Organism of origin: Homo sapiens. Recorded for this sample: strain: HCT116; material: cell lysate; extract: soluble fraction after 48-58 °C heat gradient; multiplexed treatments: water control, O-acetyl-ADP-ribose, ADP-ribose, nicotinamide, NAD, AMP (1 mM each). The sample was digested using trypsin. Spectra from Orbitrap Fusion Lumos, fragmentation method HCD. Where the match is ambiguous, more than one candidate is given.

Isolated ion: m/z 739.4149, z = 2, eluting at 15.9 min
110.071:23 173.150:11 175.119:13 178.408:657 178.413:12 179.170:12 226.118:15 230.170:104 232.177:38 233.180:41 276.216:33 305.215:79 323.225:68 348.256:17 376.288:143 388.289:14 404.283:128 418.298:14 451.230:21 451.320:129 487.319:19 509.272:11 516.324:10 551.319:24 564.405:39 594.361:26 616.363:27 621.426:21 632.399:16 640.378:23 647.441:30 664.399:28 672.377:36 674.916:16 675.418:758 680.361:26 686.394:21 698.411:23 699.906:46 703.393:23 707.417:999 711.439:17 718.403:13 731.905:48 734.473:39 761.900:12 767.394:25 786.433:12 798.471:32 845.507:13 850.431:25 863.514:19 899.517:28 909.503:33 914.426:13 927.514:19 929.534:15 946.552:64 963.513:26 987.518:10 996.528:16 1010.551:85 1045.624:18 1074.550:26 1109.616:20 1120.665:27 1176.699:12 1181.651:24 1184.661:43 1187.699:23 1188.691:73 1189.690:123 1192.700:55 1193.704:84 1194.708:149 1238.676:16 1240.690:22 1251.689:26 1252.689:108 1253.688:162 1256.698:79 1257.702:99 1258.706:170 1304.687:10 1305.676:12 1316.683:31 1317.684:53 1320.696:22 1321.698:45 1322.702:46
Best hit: [TMTpro]-VM[Oxidation]ESM[Oxidation]LK[TMTpro]
Reliability: 90%
Alternatives: -
Modified residues: a TMTpro tag on the N-terminus, oxidation on M2, oxidation on M5 and a TMTpro tag on K7 | Formula: C51[13C]14H114N10[15N]4O19S2 | Calculated monoisotopic mass: 1476.8177 Da | Backbone bonds with an ion: 6 of 6 | Protein: Retinoblastoma-associated protein (RB1, P06400) | Location: 456-462
Fragment assignments: {"451.320": "y1 +K[TMTpro]", "564.405": "y2 +L", "711.439": "y3 +M[Oxidation]", "798.471": "y4 +S", "927.514": "y5 +E", "1074.550": "y6 +M[Oxidation]", "404.283": "b1 +[TMTpro]-V", "551.319": "b2 +M[Oxidation]", "680.361": "b3 +E", "767.394": "b4 +S", "914.426": "b5 +M[Oxidation]", "647.441": "y3-CH4SO", "734.473": "y4-CH4SO", "863.514": "y5-CH4SO", "909.503": "y5-H2O", "1010.551": "y6-CH4SO", "487.319": "b2-CH4SO", "616.363": "b3-CH4SO", "703.393": "b4-CH4SO", "850.431": "b5-CH4SO", "963.513": "b6-CH4SO", "376.288": "a1", "707.417": "parent-CH4SO++", "305.215": "tag ion"}